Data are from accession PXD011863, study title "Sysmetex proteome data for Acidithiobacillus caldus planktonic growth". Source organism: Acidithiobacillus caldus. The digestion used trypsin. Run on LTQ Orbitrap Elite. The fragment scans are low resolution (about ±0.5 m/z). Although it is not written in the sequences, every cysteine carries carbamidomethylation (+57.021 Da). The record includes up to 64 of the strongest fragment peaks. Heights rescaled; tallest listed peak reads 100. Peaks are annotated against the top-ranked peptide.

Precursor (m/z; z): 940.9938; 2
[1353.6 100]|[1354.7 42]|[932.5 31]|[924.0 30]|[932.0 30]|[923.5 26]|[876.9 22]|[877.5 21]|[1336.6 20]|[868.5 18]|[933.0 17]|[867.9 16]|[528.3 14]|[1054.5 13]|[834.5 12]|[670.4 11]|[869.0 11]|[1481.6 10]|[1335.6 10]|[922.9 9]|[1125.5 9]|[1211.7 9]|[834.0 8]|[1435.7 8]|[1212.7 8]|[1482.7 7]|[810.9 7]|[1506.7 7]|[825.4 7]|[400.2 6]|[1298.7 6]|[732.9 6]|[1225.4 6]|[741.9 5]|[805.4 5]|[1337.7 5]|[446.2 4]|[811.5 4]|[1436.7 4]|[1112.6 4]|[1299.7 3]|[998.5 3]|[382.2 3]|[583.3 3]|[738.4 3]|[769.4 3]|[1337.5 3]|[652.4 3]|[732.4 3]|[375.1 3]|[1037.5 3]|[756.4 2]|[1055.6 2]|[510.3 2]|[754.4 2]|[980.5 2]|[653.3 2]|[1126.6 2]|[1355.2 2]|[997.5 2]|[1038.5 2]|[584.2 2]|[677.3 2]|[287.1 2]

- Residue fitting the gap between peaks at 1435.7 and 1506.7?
  Gap: 71.0 | Match: alanine (A) | Residue mass: 71.0

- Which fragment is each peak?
  375.1 = y3 | 446.2 = y4 | 583.3 = y5 | 670.4 = y6 | 769.4 = y7 | 1054.5 = y10 | 1125.5 = y11 | 1353.6 = y13 | 1481.6 = y14 | 805.4 = y15++ | 834.0 = y16++ | 400.2 = b4 | 528.3 = b5 | 756.4 = b7 | 998.5 = b10 | 1112.6 = b11 | 1211.7 = b12 | 1298.7 = b13 | 1435.7 = b14 | 1506.7 = b15 | 810.9 = b16++ | 867.9 = b17++ | 652.4 = y6-H2O | 1037.5 = y10-NH3 | 1335.6 = y13-H2O | 1336.6 = y13-NH3 | 732.4 = y14-H2O++ | 382.2 = b4-H2O | 510.3 = b5-H2O | 738.4 = b7-H2O | 932.5 = p-H2O++ | 1038.5 = y10-NH3 isotope | 1055.6 = y10 isotope | 1126.6 = y11 isotope | 1212.7 = b12 isotope | 1299.7 = b13 isotope | 1337.5 = y13-NH3 isotope | 1354.7 = y13 isotope | 1436.7 = b14 isotope | 1482.7 = y14 isotope

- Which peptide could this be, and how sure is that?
  ITGKKPMAGNNVSHANNK
Assignment confidence: 99%

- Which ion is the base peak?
  At m/z 1353.6 the ion is y13, which denotes the last 13 residues (PMAGNNVSHANNK), charge 1+.